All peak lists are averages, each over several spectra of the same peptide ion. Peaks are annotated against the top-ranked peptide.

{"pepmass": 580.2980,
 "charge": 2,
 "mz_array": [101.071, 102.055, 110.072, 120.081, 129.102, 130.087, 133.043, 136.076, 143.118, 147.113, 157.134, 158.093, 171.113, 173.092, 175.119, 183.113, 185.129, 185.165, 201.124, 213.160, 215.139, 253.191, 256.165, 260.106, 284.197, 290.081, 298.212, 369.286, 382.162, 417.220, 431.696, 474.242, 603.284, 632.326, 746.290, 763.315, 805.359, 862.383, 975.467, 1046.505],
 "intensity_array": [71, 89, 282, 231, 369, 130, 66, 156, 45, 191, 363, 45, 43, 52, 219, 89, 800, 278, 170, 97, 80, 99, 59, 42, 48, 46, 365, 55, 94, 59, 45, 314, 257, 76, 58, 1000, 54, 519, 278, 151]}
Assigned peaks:
175.12 → y1
417.22 → y4
474.24 → y5
603.28 → y6
763.32 → y7
382.16 → y7²⁺
862.38 → y8
431.70 → y8²⁺
975.47 → y9
1046.51 → y10
185.13 → b2
298.21 → b3
158.09 → y1-NH3
746.29 → y7-NH3
157.13 → a2
185.17 → internal-LV-CO
213.16 → internal-LV
260.11 → internal-VC(+57.02)
284.20 → internal-ALV
290.08 → internal-C(+57.02)E
101.07 → Imm-Q
102.06 → Imm-E
133.04 → Imm-C(cam)
Best hit: IALVC(+57.02)EGGGQR - high, 99%
PTMs: carbamidomethylation on C5; Formula: C47H82N16O16S; Calculated mass: 1158.5815 Da; Intensity explained: 71%; Cleavages seen: 8 of 10; Source protein: Uncharacterized protein YjjU (yjjU, P39407); Position in protein: 25-35

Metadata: Biological source: Escherichia coli. Which fragmentation method? HCD.